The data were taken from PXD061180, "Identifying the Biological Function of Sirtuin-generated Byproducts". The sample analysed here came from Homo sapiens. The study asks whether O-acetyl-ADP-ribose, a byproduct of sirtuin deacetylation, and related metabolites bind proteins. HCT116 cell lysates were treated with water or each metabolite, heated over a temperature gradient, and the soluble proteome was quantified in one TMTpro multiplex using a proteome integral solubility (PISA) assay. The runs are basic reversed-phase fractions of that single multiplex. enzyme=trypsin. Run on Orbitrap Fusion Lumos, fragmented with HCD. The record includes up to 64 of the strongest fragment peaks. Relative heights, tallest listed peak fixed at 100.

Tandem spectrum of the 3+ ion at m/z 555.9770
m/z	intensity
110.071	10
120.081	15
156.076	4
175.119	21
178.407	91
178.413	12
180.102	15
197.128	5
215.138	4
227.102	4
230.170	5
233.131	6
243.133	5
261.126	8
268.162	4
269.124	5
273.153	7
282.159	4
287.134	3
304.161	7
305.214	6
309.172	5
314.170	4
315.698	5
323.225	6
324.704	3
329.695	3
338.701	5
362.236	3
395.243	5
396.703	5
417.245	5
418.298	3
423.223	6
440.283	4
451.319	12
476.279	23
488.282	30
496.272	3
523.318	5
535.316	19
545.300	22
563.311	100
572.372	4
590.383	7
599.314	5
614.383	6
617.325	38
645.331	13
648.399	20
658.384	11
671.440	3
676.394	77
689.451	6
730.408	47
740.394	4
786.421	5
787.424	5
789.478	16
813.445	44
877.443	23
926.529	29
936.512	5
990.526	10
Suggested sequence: [TMTpro]-GNSIIM[Oxidation]LEALER
Confidence: 99%
Elemental formula: C65[13C]7H125N17[15N]2O23S
Mass error: -0.0 ppm
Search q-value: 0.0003
Observed mass: 1664.909 Da
Fragment ions: y1 175.119; int LE-CO 215.138; int IM[Oxidation]-CO 233.131; int LE 243.133; int IM[Oxidation] 261.126; y2-NH3 287.134; y2 304.161; cleaved tag 305.214; int LEA 314.170; b1 362.236; y3 417.245; b2 476.279; y4 488.282; a3 535.316; b3-H2O 545.300; b3 563.311; y5-H2O 599.314; y5 617.325; a4 648.399; b4-H2O 658.384; b4 676.394; y6 730.408; b5 789.478; y7-CH4SO 813.445; y7 877.443; y8-CH4SO 926.529; b6 936.512; y8 990.526